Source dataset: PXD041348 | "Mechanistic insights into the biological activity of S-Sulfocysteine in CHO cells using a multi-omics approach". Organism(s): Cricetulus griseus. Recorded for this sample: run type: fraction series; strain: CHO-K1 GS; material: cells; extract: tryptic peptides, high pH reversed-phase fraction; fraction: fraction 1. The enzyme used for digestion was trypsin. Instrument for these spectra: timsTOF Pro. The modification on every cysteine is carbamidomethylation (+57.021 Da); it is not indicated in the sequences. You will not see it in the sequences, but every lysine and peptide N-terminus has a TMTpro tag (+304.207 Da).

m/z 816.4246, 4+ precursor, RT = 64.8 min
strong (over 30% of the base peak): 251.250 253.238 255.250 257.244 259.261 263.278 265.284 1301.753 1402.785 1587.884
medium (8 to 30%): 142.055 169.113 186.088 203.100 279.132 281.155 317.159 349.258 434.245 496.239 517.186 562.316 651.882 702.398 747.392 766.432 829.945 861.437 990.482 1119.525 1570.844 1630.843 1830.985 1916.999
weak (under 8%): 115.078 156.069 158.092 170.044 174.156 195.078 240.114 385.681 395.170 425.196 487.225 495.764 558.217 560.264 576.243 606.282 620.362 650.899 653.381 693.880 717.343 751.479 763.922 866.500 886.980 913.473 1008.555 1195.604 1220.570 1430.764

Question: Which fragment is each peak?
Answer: 751.479 is y4; 866.500 is y5; 1301.753 is y10; 1402.785 is y11; 1587.884 is y13; 829.945 is y14 2+; 886.980 is y15 2+; 1916.999 is y17; 1008.555 is y18 2+; 562.316 is b2; 747.392 is b4; 861.437 is b6; 990.482 is b7; 1119.525 is b8; 158.092 is y1-NH3; 1570.844 is y13-NH3

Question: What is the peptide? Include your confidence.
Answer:
1) EQGQGGEEQVSGNAGQTPAPVADSGKR (90%)

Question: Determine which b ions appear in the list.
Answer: b2, b4, b6, b7 and b8.